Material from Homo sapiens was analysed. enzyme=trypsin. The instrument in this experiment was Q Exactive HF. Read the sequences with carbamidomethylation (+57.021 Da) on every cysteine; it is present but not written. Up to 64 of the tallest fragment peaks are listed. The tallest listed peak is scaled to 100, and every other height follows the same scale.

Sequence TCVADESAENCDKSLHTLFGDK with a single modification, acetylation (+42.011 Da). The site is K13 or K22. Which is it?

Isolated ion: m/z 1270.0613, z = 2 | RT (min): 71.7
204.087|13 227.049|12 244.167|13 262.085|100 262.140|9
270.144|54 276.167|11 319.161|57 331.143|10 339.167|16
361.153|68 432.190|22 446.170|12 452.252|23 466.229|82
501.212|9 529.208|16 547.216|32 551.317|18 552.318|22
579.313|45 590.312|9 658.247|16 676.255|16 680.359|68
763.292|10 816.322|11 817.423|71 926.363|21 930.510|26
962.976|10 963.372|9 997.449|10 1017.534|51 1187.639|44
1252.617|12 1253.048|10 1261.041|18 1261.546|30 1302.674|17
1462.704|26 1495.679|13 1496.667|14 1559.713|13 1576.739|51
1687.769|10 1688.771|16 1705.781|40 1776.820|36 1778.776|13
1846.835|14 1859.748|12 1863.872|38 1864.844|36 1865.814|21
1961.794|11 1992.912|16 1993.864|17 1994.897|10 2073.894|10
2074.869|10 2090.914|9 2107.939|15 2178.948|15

With the modification at K13, the peptide reads TCVADESAENCDK(ac)SLHTLFGDK. Evidence: y4 at 466.229, y6 at 680.359 and y7 at 817.423. Fits K13. Does not fit K22.

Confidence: 0.90
Identified fragments:
262.14 y2
319.16 y3
466.23 y4
579.31 y5
680.36 y6
817.42 y7
930.51 y8
1017.53 y9
1187.64 y10
1302.67 y11
1462.70 y12
1576.74 y13
1705.78 y14
1776.82 y15
1863.87 y16
1992.91 y17
2107.94 y18
2178.95 y19
262.09 b2
361.15 b3
432.19 b4
547.22 b5
676.26 b6
763.29 b7
963.37 b9
1859.75 b16
2073.89 b18
1559.71 y13-NH3
1687.77 y14-H2O
1688.77 y14-NH3
1846.84 y16-NH3
2090.91 y18-NH3
529.21 b5-H2O
658.25 b6-H2O
816.32 b8-H2O
1261.04 precursor-H2O++
1261.55 precursor-NH3++
331.14 CVA internal
446.17 CDK(ac) internal